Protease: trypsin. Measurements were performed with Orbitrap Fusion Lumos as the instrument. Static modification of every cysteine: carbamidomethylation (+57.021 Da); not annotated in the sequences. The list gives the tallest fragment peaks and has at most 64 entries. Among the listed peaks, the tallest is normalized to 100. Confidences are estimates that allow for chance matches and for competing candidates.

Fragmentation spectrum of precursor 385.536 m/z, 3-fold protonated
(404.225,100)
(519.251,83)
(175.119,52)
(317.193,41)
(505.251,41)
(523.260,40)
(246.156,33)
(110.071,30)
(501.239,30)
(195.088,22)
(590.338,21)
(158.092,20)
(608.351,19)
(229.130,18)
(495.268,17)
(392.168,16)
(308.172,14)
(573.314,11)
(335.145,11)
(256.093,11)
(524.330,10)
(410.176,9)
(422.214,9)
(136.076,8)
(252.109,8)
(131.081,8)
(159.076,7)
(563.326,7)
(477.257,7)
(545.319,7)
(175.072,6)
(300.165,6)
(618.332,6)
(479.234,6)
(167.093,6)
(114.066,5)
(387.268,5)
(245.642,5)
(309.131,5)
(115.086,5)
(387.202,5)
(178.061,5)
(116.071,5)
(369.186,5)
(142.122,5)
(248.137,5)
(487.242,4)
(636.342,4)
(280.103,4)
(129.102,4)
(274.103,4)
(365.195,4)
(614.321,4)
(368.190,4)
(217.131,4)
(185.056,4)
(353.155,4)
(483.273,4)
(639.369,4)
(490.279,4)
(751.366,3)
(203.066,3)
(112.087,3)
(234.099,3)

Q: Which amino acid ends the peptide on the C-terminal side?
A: Arginine (R).

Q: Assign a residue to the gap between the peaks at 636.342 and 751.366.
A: The separation is 115.024, consistent with aspartate (D) at residue mass 115.027.

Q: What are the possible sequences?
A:
1) IGHGGTLDSAAR (0.99)

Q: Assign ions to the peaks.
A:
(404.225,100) y4
(519.251,83) y5
(175.119,52) y1
(317.193,41) y3
(505.251,41) b6-H2O
(523.260,40) b6
(246.156,33) y2
(110.071,30) imm H
(501.239,30) y5-H2O
(195.088,22) internal GH
(590.338,21) ?
(158.092,20) y1-NH3
(608.351,19) a7
(229.130,18) y2-NH3
(495.268,17) a6
(392.168,16) ?
(308.172,14) b3
(573.314,11) ?
(335.145,11) ?
(256.093,11) internal DSA-H2O
(524.330,10) ?
(410.176,9) ?
(422.214,9) b5
(136.076,8) ?
(252.109,8) internal GHG
(131.081,8) internal GT-CO
(159.076,7) internal GT
(563.326,7) ?
(477.257,7) ?
(545.319,7) ?
(175.072,6) internal DS-CO
(300.165,6) y3-NH3
(618.332,6) b7-H2O
(479.234,6) ?
(167.093,6) internal GH-CO
(114.066,5) ?
(387.268,5) ?
(245.642,5) ?
(309.131,5) internal GHGG
(115.086,5) ?
(387.202,5) y4-NH3
(178.061,5) ?
(116.071,5) ?
(369.186,5) ?
(142.122,5) ?
(248.137,5) ?
(487.242,4) ?
(636.342,4) b7
(280.103,4) ?
(129.102,4) ?
(274.103,4) internal DSA
(365.195,4) b4
(614.321,4) y6-H2O
(368.190,4) ?
(217.131,4) ?
(185.056,4) internal DS-H2O
(353.155,4) internal HGGT
(483.273,4) ?
(639.369,4) ?
(490.279,4) ?
(751.366,3) b8
(203.066,3) internal DS
(112.087,3) imm R-NH3
(234.099,3) ?

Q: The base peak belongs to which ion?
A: You are looking at y4 at m/z 404.225, which corresponds to the last 4 residues (SAAR), charge 1+.

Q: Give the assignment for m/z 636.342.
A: Ion: b7. m/z: 636.342. Corresponds to the first 7 residues (IGHGGTL), charge 1+.